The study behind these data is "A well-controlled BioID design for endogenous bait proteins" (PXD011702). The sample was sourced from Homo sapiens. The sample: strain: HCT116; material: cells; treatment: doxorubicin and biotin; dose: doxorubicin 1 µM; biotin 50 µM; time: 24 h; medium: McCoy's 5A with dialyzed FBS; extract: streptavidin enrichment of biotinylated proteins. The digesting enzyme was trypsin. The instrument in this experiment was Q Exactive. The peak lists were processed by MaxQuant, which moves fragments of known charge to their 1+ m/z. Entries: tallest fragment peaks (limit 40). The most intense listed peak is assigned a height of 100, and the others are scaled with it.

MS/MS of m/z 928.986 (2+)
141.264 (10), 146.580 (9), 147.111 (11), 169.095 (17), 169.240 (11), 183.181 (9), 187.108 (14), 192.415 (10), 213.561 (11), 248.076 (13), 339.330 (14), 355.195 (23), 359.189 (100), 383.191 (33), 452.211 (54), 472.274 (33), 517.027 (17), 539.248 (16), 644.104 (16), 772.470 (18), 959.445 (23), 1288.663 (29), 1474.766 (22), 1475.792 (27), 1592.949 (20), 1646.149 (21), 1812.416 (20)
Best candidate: [Gln->pyro-Glu]-QTAVSVENFIAELLPDK
Match confidence: 90%
Backbone bonds with an ion: 6 of 16 | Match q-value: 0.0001
Interpreted peaks: y1 = 147.111, y3 = 359.189, y4 = 472.274, y11 = 1288.663, y13 = 1474.766, b4 = 383.191, b9 = 959.445, b5-H2O = 452.211, a4 = 355.195, internal-VS-H2O = 169.095, internal-VS = 187.108